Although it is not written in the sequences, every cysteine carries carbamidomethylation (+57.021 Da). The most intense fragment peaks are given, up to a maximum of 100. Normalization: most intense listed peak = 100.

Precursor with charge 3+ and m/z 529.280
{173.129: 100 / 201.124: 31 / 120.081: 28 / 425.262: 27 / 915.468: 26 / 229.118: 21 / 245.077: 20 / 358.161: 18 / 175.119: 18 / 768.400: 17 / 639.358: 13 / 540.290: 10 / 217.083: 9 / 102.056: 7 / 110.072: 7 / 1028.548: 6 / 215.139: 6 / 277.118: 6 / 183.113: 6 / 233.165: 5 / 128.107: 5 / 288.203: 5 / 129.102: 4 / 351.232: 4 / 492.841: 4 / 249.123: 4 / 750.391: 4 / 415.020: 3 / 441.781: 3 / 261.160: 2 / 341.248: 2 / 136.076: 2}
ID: SLLDELFEVDHIR [firm]
PTMs: none | Share of listed intensity explained: 92% | Backbone bonds with an ion: 9 of 12 | Source protein: Sterol O-acyltransferase 1 (Soat1, O70536) | Taxon: Rattus norvegicus | Precursor neutral mass: 1584.818 Da | Residues whose order the peaks leave open: S1-L2, L3-E5
Annotated peaks:
102.056 → E immonium
110.072 → H immonium
120.081 → F immonium
173.129 → a2
175.119 → y1
183.113 → b2-H2O
201.124 → b2
217.083 → internal DE-CO
229.118 → internal LD
233.165 → internal LF-CO
245.077 → internal DE
249.123 → internal FE-CO
261.160 → internal LF
277.118 → internal FE
288.203 → y2
358.161 → internal LDE
425.262 → y3
540.290 → y4
639.358 → y5
750.391 → y6-H2O
768.400 → y6
915.468 → y7
1028.548 → y8

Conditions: Sample origin: Rattus norvegicus. Sample conditions: method: nanoLC-MS/MS, data-dependent acquisition, label-free. The protease here was trypsin.